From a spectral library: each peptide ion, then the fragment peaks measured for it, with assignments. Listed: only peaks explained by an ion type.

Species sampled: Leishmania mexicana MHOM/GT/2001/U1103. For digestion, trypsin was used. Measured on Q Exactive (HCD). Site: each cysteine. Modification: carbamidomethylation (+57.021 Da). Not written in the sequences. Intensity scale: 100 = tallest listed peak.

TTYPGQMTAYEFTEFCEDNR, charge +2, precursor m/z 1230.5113
283.140 = 100% = internal PGQ
289.162 = 80% = y2
1509.595 = 45% = y11
1681.691 = 39% = y13
1217.488 = 34% = y9
1346.538 = 33% = y10
1580.631 = 33% = y12
840.330 = 27% = y6
1813.729 = 26% = y14 13C
1070.422 = 22% = y8
1812.734 = 18% = y14
414.180 = 18% = internal PGQM
693.262 = 18% = y5
272.135 = 17% = y2-NH3
969.372 = 16% = y7
404.187 = 15% = y3
348.156 = 9% = b3-H2O
185.092 = 9% = b2-H2O
1997.806 = 8% = y16
533.231 = 8% = y4
446.202 = 8% = internal YPGQ
515.227 = 8% = internal PGQMT
203.102 = 8% = b2
586.264 = 7% = internal PGQMTA
1795.686 = 6% = y14-NH3
Certainty: 0.99

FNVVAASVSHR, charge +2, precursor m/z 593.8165
262.118 = 100% = b2
727.385 = 72% = y7
826.456 = 54% = y8
656.352 = 31% = y6
361.187 = 19% = b3
187.108 = 11% = internal SV
925.521 = 10% = y9
245.091 = 9% = b2-NH3
585.307 = 9% = y5
710.364 = 7% = y7-NH3
809.424 = 7% = y8-NH3
234.122 = 6% = a2
313.185 = 5% = internal NVV
214.119 = 4% = internal NV
225.098 = 4% = internal SH
186.123 = 4% = internal NV-CO
Certainty: 0.90